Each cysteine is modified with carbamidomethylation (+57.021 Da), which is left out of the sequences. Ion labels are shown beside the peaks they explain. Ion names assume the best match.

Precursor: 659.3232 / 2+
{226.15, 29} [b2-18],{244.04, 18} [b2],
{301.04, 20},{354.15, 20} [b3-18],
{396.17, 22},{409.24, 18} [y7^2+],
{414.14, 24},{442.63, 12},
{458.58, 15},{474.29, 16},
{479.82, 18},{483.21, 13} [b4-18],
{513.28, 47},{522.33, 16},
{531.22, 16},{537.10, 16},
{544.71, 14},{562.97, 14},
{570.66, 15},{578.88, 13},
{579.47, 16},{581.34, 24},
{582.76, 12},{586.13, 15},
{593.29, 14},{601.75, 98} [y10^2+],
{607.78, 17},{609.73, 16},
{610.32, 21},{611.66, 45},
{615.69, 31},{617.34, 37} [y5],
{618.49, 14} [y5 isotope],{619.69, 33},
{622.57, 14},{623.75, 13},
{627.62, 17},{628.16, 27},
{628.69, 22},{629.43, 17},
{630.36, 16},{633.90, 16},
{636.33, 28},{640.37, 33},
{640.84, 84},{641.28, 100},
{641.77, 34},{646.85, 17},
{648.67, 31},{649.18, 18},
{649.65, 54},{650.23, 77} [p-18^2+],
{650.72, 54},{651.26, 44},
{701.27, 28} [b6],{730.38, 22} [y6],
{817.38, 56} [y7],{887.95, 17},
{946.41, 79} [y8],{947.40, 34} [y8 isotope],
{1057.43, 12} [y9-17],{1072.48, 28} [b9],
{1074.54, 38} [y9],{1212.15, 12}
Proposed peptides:
#1 DKQESLNQEAR (confidence 0.99)
Mods: none; Elemental formula: C52H88N18O22; Theoretical neutral mass: 1316.6321 Da; Error: -0.2 ppm; Organism: Mus musculus; Observed mass: 1316.632 Da; Order not shown by the fragments: N7-E9, A10-R11

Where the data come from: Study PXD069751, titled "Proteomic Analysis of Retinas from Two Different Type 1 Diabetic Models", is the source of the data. The specimen is from Mus musculus. Conditions of this sample: material: retina. Proteolytic enzyme: trypsin. Acquisition: CID on Orbitrap Eclipse. Expect fragment mass errors of up to 0.5 m/z.